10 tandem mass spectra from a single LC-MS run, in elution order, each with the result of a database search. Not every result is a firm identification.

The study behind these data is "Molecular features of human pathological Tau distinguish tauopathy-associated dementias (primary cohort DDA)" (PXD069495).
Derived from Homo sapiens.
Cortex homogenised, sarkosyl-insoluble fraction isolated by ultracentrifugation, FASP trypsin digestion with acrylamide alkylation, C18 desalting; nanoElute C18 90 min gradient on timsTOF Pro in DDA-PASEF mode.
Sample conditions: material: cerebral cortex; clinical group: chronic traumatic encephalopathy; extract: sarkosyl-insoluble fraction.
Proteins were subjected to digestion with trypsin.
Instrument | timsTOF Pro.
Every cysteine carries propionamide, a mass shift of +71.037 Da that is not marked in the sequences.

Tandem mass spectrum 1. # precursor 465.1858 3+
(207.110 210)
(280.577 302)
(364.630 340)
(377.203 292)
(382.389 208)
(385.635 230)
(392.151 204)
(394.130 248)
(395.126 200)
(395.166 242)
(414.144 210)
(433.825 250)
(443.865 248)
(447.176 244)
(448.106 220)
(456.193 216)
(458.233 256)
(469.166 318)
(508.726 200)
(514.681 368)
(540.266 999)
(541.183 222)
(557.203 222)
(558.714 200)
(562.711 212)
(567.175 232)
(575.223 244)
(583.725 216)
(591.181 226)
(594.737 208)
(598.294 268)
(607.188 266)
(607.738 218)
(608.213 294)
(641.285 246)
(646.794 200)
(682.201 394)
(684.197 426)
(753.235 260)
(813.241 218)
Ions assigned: -
First choice: none found

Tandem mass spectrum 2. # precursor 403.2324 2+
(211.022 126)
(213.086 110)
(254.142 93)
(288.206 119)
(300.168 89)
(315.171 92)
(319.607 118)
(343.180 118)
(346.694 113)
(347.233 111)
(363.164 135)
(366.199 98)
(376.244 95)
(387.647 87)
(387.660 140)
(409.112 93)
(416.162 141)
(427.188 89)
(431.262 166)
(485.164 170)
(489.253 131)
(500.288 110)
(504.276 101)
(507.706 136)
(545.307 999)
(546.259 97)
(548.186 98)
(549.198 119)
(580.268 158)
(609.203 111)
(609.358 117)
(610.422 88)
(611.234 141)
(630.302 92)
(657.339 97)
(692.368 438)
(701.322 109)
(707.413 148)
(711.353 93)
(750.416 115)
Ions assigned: -
First choice: none found

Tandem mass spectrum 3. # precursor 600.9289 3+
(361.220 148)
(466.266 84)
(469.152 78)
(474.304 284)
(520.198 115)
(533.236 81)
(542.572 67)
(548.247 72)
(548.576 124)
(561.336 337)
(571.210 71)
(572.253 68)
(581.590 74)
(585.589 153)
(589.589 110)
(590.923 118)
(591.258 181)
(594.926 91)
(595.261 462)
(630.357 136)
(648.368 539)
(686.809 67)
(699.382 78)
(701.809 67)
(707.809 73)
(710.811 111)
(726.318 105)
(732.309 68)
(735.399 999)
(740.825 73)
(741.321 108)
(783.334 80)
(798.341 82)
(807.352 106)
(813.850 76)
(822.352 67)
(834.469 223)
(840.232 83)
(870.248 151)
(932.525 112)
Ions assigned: -
First choice: no confident match

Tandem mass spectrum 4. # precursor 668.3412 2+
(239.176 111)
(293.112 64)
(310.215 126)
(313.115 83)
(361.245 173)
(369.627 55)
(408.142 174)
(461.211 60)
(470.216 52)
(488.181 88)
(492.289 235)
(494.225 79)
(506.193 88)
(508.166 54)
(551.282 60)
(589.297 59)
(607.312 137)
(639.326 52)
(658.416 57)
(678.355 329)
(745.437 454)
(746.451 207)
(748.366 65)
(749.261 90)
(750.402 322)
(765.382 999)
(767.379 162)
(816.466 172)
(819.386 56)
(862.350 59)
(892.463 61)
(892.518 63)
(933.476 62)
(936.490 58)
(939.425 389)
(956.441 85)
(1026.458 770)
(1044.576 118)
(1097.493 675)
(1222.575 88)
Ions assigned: -
First choice: none found

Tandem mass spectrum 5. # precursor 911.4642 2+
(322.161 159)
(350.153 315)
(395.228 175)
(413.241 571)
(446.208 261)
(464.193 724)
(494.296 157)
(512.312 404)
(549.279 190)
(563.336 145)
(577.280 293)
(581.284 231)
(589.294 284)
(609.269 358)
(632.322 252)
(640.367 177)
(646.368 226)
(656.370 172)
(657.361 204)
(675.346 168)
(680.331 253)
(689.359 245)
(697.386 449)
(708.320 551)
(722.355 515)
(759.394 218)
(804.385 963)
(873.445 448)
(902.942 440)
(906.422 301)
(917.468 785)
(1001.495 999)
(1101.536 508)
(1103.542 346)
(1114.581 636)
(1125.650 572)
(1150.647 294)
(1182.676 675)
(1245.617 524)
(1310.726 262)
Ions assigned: -
First choice: unidentified
Some peaks fit a peptide that may have been co-isolated: EVIAVQGPPDGTVLVSIK (2+), giving 413.241 b4; 512.312 b5; 640.367 b6; 697.386 b7; 1125.650 y11; 1182.676 y12; 1310.726 y13

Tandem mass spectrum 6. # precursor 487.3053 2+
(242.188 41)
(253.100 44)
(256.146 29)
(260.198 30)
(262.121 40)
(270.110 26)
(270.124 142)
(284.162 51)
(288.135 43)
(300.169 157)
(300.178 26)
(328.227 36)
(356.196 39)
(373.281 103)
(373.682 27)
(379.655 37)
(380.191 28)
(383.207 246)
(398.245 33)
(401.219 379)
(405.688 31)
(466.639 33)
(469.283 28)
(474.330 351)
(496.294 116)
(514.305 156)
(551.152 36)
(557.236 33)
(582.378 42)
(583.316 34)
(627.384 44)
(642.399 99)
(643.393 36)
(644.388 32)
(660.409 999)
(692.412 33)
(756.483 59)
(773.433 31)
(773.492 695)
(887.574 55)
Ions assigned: 260.198 y2; 373.281 y3; 474.330 y4; 660.409 y5; 773.492 y6; 242.188 y2-H2O; 642.399 y5-H2O; 270.124 internal-WT-H2O; 288.135 internal-WT; 300.169 internal-IW; 383.207 internal-IWT-H2O; 401.219 internal-IWT; 514.305 internal-LIWT
First choice: SLIWTLLK (probable)
Precursor error: -4.9 ppm; Share of listed intensity explained: 76%; Cleavages seen: 5 of 7

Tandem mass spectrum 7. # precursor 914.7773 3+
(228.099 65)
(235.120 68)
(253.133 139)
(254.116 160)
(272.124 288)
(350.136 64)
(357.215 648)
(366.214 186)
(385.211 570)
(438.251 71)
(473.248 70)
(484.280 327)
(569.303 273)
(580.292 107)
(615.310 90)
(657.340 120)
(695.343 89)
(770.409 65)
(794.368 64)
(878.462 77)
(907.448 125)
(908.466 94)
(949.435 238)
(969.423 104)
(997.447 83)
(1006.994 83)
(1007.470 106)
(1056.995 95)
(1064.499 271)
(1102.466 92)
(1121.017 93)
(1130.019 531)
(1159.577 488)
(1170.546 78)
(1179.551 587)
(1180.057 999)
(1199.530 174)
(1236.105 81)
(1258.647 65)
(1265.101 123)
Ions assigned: -
First choice: none found

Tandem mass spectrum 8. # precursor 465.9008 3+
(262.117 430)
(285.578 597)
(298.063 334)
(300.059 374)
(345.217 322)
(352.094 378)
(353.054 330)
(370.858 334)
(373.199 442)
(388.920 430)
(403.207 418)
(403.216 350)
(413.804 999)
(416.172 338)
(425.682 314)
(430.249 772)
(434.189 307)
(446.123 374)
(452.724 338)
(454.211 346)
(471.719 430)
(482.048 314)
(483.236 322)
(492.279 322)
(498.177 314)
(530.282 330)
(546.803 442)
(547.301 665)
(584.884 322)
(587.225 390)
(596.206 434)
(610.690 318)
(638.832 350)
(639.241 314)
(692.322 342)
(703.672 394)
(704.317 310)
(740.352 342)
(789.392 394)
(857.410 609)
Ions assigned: -
First choice: not identified

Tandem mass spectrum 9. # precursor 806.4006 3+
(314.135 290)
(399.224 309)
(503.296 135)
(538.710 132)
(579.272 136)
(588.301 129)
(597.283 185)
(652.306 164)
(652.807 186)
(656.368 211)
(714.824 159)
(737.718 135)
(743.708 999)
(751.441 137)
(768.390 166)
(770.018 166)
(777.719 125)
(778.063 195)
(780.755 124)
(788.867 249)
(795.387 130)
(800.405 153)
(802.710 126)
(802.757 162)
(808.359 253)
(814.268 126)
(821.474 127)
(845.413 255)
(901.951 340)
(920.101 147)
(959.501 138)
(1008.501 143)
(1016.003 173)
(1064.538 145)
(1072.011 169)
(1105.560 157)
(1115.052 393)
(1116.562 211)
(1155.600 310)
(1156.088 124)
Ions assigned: 652.306 y10^2; 788.867 y12^2; 845.413 y13^2; 901.951 y14^2; 1016.003 y16^2; 1115.052 y18^2; 743.708 y18^3; 1064.538 b18^2; 597.283 b6-H2O; 800.405 parent-H2O^3; 314.135 internal-PTD; 652.807 y10^2 M+1
First choice: STPTDLILCVPHLYSCLEDR (probable)
Precursor error: +1.4 ppm; Share of listed intensity explained: 43%; Cleavages seen: 7 of 19

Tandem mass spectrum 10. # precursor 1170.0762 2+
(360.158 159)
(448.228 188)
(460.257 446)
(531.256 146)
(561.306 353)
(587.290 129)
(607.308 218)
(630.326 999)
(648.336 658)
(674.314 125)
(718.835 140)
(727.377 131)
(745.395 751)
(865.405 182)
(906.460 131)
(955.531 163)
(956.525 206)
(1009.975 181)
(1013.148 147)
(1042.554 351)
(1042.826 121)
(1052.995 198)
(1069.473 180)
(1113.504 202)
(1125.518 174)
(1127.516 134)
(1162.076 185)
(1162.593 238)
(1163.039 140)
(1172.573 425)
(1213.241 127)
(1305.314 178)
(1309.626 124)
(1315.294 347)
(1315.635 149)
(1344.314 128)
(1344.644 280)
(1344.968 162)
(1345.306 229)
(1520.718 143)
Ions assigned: -
First choice: no reliable match